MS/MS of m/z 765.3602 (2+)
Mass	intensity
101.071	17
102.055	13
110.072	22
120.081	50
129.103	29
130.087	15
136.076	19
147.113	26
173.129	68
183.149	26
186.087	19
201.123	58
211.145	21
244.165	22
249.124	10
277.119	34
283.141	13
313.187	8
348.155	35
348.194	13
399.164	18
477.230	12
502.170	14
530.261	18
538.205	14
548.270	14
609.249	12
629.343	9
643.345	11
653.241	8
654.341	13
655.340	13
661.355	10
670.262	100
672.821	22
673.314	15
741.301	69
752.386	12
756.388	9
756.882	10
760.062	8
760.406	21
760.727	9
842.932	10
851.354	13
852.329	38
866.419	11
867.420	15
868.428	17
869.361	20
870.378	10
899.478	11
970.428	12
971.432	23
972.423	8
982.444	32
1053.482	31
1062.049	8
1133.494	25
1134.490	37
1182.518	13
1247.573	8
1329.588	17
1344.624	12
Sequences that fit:
* TVFEALQAPACHEN (prob. 99%)
Mods: none
Molecular formula: C66H100N18O22S
Mass error: +5.1 ppm
Bonds covered: 9 of 13
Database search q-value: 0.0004
Measured neutral mass: 1528.706 Da
Peptide ends: one end was not made by the enzyme
Order taken from the database: T1-V2, P9-A10, H12-N14
Assigned peaks:
101.071  Imm-Q
102.055  Imm-E
110.072  Imm-H
120.081  Imm-F
173.129  a2
201.123  b2
249.124  FE-CO internal
277.119  FE internal
313.187  ALQ internal
348.155  FEA internal
348.194  b3
399.164  y3
477.230  b4
502.170  y4
530.261  b5-H2O
538.205  PACHE internal
548.270  b5
643.345  b6-H2O
653.241  y6-NH3
661.355  b6
670.262  y6
741.301  y7
851.354  y8-H2O
852.329  y8-NH3
869.361  y8
982.444  y9
1053.482  y10
1182.518  y11
1329.588  y12

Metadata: The sample material stems from Mus musculus. Sample conditions: strain: C57BL/10J; extract: SDS lysate, MED FASP LysC and trypsin digest. The peptides result from digestion with trypsin. Tandem mass spectra were obtained on Q Exactive HF by means of HCD fragmentation.